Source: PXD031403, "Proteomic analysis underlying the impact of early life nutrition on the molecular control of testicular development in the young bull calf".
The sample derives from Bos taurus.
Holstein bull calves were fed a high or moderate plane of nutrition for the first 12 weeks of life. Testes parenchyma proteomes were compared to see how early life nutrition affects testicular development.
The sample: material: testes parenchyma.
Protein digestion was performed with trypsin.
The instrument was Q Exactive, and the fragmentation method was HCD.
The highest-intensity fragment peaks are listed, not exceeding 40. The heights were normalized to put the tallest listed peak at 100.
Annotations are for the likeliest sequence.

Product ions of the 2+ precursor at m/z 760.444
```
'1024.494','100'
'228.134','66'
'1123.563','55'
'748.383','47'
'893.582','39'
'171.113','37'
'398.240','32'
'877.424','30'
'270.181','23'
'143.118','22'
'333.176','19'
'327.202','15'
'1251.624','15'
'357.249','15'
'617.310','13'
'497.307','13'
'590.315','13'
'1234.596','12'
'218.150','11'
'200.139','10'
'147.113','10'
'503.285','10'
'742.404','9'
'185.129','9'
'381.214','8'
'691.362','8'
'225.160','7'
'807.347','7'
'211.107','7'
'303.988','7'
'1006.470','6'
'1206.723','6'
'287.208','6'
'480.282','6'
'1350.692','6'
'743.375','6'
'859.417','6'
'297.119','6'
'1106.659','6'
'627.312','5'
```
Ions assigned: y1 = 147.113; b2 = 185.129; y3 = 357.249; b6 = 627.312; y8 = 893.582; y11 = 1206.723
Leading candidate: LAEGQQPVVLQPLK (good)
Calculated monoisotopic mass: 1518.8770 Da
Intensity explained: 12%
Cleavages seen: 5 of 13
Neutral mass: 1518.873 Da
Probably co-isolated: AVVQVFEGTSGIDAK (2+), giving b2 = 171.113; y2 = 218.150; b3 = 270.181; y3 = 333.176; b4 = 398.240; b5 = 497.307; y5 = 503.285; y6 = 590.315; y7 = 691.362; y8 = 748.383; y9 = 877.424; y10 = 1024.494; y11 = 1123.563; y12 = 1251.624; y13 = 1350.692